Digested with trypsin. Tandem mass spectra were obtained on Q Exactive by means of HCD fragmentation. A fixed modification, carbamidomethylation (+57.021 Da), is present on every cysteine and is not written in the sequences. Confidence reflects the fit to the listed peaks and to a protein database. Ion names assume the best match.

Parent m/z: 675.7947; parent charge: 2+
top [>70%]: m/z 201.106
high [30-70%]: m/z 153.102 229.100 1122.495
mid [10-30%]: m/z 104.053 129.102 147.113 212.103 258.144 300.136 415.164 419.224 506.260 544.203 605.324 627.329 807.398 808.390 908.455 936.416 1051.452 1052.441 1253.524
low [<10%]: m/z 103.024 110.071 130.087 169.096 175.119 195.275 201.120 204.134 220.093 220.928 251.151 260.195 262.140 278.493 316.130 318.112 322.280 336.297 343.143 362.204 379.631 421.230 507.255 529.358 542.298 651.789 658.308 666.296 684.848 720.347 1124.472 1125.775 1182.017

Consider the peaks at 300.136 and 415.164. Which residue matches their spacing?
Here the gap is 115.028, a match for aspartate (D) with its residue mass of 115.027.

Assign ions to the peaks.
147.11 (y1); 362.20 (y3); 419.22 (y4); 506.26 (y5); 605.32 (y6); 720.35 (y7); 807.40 (y8); 936.42 (y9); 1051.45 (y10); 1122.50 (y11); 1253.52 (y12); 229.10 (b2); 300.14 (b3); 415.16 (b4); 544.20 (b5); 129.10 (y1-H2O); 130.09 (y1-NH3); 258.14 (y2-NH3); 201.11 (a2); 318.11 (internal-MAD); 104.05 (imm. M)

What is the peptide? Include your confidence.
PMADESDVSGSQK, near certain, 99%

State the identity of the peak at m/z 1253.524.
Ion: y12. m/z: 1253.524. Corresponds to the last 12 residues (MADESDVSGSQK), charge 1+.

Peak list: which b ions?
b2, b3, b4 and b5.